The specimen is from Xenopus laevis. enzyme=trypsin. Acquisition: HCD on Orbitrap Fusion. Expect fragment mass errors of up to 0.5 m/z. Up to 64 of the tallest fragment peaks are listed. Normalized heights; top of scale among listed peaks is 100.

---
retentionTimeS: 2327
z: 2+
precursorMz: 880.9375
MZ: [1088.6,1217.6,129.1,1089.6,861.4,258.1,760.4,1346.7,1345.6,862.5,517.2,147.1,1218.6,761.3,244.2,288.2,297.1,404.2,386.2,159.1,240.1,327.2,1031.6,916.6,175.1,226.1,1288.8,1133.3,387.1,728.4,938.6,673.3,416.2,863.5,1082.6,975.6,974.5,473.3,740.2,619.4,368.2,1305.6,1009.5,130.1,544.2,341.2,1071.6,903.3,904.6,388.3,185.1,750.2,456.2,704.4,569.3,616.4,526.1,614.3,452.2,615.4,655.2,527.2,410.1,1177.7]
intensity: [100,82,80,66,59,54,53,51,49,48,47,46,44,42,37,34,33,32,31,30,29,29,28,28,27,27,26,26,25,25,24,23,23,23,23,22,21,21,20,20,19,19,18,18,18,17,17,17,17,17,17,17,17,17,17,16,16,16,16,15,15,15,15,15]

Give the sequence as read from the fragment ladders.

Precursor (2+) at m/z 880.9375: neutral mass 1759.860 Da.

Reading the y ions from the C-terminus, with water plus a proton (19.018) as the start:
y1 147.1: +128.1 = K/Q
y3 404.2: +257.1 = perhaps A + W, or E + K/Q, or R + T (order unknown)
y4 517.2: +113.0 = L/I
y5 616.4: +99.2 = V
y7 760.4: +144.0 = perhaps G + S (order unknown)
y8 861.4: +101.0 = T
y9 974.5: +113.1 = L/I
y10 1031.6: +57.1 = G
y11 1088.6: +57.0 = G
y12 1217.6: +129.0 = E
y13 1288.8: +71.2 = A
y14 1345.6: +56.8 = G
Step from the last y ion to MH+: 415.3 = a gap, left open

b ions, from the N-terminus, starting at a proton (1.007):
b2 159.1: +158.1 = perhaps A + S, or G + T (order unknown)
b3 288.2: +129.1 = E
b4 416.2: +128.0 = K/Q
b5 473.3: +57.1 = G
b6 544.2: +70.9 = A

So far the sequence reads (158.1 Da)E(K/Q)GAEGGLT(144.0 Da)VL(257.1 Da)(K/Q), with masses in place of the unread parts. Leu and Ile weigh the same, so both are written L.

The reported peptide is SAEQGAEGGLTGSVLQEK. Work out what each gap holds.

SA accounts for the 158.1 gap (calc. 158.069).
GS accounts for the 144.0 gap (calc. 144.053).
QE accounts for the 257.1 gap (calc. 257.101).
Whole peptide: calculated 1759.859 Da, measured 1759.860.

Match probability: 0.99
Labelled peaks: 147.1 -> y1 | 404.2 -> y3 | 517.2 -> y4 | 616.4 -> y5 | 760.4 -> y7 | 861.4 -> y8 | 974.5 -> y9 | 1031.6 -> y10 | 1088.6 -> y11 | 1217.6 -> y12 | 1288.8 -> y13 | 1345.6 -> y14 | 159.1 -> b2 | 288.2 -> b3 | 416.2 -> b4 | 473.3 -> b5 | 544.2 -> b6 | 129.1 -> y1-H2O | 258.1 -> y2-H2O | 386.2 -> y3-H2O | 456.2 -> b5-NH3 | 526.1 -> b6-H2O | 655.2 -> b7-H2O | 673.3 -> b7 or y14^2 | 1089.6 -> y11 13C | 1218.6 -> y12 13C | 1346.7 -> y14 13C